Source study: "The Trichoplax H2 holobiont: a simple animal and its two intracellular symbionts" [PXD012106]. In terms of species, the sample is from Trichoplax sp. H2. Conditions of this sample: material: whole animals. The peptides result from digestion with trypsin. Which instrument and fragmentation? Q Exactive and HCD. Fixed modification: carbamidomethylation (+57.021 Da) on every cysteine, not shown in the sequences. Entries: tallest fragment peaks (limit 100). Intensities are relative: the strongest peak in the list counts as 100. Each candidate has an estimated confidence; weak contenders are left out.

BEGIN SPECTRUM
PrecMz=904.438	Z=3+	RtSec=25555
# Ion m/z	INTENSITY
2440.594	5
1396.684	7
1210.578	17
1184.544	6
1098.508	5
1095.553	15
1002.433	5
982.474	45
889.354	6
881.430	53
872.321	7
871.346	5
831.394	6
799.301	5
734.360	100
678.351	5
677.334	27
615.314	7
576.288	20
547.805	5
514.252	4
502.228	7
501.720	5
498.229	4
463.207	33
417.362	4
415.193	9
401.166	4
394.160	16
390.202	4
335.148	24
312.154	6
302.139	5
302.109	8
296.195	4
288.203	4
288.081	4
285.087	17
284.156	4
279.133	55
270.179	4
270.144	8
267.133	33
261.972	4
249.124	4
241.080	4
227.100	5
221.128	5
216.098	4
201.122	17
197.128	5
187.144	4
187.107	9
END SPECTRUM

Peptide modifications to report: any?
None to report.

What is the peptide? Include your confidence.
1. SVDGDNTEAILSLWDLTFGTLQCR (near certain)

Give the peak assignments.
b2 (187.107), internal LS (201.122), internal NT (216.098), internal TF-CO (221.128), internal TF (249.124), internal DGD (288.081), b3 (302.139), y2 (335.148), y3 (463.207), internal SLWD (502.228), y4 (576.288), y5 (677.334), y6 (734.360), b9-H2O (871.346), b9-NH3 (872.321), y7 (881.430), b9 (889.354), y8 (982.474), b10 (1002.433), y9 (1095.553), b11-NH3 (1098.508), b12-H2O (1184.544), y10 (1210.578), y11 (1396.684)

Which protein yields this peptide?
Nucleolar protein 11 (TRIADDRAFT_53635, B3RPR4, Trichoplax adhaerens), residues 297 to 320.